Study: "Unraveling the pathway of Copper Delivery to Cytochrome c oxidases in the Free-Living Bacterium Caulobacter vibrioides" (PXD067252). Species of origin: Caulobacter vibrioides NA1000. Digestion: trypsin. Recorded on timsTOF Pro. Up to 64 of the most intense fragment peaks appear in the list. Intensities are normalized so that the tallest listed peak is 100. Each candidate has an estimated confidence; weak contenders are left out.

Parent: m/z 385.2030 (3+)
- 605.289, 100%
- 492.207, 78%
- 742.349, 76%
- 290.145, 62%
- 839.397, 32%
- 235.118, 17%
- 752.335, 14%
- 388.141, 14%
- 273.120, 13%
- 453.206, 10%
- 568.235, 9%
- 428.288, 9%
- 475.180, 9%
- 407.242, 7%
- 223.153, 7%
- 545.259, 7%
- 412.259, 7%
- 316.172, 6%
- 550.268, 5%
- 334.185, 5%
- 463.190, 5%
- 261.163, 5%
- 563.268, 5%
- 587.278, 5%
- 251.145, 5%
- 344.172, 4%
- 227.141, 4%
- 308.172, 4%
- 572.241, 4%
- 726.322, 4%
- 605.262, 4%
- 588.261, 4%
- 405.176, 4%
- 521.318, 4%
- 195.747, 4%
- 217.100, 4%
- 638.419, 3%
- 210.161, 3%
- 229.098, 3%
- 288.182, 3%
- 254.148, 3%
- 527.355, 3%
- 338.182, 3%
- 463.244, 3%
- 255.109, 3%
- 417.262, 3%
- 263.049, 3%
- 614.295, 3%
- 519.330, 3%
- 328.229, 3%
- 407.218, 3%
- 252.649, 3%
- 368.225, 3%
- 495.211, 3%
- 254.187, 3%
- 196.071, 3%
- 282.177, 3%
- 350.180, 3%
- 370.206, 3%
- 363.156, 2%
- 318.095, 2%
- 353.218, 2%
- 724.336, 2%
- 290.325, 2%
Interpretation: SKVPHLSDDR [0.99]
Modified residues: none
Theoretical neutral mass: 1152.5887 Da
Backbone bonds with an ion: 6 of 9
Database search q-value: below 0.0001
Protein's organism: Caulobacter vibrioides
Neutral mass: 1152.587 Da
Peak labels:
ion	m/z
int PH	235.12
y2-NH3	273.12
y2	290.15
int SDD	318.10
int HLS	338.18
y3-NH3	388.14
y3	405.18
b4	412.26
int HLSD	453.21
y4-NH3	475.18
y4	492.21
y5-H2O	587.28
y5-NH3	588.26
y5	605.29
y6-H2O	724.34
y6	742.35
y7	839.40